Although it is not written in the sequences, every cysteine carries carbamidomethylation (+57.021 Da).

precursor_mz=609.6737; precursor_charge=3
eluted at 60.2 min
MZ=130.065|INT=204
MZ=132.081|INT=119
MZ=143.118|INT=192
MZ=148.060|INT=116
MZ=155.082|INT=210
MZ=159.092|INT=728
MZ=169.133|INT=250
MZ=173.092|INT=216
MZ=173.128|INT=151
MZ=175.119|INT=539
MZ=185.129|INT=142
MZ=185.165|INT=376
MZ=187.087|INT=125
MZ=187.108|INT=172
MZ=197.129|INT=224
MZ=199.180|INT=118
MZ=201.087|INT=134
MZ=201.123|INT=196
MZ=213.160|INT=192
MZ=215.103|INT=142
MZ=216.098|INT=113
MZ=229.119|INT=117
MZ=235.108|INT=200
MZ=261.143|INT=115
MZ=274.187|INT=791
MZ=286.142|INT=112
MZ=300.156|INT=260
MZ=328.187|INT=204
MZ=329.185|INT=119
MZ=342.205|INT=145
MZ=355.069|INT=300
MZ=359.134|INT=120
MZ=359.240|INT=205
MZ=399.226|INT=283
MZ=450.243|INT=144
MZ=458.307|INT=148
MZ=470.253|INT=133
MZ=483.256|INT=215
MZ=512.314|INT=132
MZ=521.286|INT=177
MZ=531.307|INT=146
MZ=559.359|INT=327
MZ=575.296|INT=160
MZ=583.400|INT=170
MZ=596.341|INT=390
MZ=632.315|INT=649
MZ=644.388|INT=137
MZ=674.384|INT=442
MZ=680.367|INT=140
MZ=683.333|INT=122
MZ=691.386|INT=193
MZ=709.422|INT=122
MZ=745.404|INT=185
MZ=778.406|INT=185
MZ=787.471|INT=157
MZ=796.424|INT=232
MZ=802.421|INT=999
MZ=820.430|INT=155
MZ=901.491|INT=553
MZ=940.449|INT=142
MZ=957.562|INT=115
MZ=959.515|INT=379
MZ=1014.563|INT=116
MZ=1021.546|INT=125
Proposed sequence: LVDALVAWGDLDTVLAR
Reliability: secure, 99%
Error: +3.0 ppm; Cleavages seen: 11 of 16; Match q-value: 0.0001; Source protein: Luciferase-like domain-containing protein (FRAAL6623, Q0RBE0); Position in protein: 234-250; Protein's organism: Frankia alni; Neutral mass: 1825.999 Da; Order taken from the database: L1-V2, V6-W8, G9-D10, L15-A16
Peak identities:
| m/z | ion |
|---|---|
| 175.119 | y(1) |
| 359.240 | y(3) |
| 458.307 | y(4) |
| 559.359 | y(5) |
| 674.384 | y(6) |
| 787.471 | y(7) |
| 959.515 | y(9) |
| 213.160 | b(2) |
| 328.187 | b(3) |
| 399.226 | b(4) |
| 512.314 | b(5) |
| 329.185 | y(6)-NH3(2+) |
| 185.165 | a(2) |
| 286.142 | internal VDA |
| 300.156 | internal DAL |
| 359.134 | internal WGD |
| 159.092 | immonium W |

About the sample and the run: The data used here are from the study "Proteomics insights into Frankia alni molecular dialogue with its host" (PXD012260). The sample under study is from Frankia alni ACN14a. Proteins were proteolysed with trypsin. The mass spectrometer used for acquisition was Q Exactive.